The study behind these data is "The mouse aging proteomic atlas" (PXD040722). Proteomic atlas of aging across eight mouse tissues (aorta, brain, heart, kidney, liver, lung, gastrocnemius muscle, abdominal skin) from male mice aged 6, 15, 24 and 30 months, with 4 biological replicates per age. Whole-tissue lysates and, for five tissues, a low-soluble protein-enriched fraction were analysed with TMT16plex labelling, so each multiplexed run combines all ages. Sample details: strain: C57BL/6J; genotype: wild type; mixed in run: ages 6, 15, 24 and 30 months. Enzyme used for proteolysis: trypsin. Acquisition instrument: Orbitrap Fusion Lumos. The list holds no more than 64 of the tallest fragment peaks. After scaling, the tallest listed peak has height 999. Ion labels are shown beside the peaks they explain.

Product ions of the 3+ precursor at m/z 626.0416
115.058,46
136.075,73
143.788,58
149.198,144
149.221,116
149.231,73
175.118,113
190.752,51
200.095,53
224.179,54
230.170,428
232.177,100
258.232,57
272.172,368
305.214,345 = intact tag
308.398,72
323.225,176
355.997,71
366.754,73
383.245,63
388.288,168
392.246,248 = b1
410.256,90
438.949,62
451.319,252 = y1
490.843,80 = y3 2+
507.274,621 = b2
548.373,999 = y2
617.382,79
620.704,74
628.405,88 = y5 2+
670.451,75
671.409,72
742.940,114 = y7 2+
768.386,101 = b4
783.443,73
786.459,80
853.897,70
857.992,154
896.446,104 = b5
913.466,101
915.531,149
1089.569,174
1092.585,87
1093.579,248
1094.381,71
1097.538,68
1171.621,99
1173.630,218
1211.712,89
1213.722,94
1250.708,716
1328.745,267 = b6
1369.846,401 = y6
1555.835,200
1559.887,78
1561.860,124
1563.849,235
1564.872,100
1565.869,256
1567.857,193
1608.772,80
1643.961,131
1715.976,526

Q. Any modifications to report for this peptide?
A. Yes. The peptide carries the following: a TMTpro tag on the N-terminus, deamidation on N2, a TMTpro tag on K6 and a TMTpro tag on K8.

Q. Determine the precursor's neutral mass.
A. In daltons, 1875.103, from (m/z − 1.00728) × 3.

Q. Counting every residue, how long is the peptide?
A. 8 residues long.

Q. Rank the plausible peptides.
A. [+304.2071]-SN[+0.9840]NFQK[+304.2071]PK[+304.2071] (good)

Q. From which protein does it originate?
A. Myosin-3 (Myh3, P13541), residues 561 to 568; number of other genes with the same peptide: 4.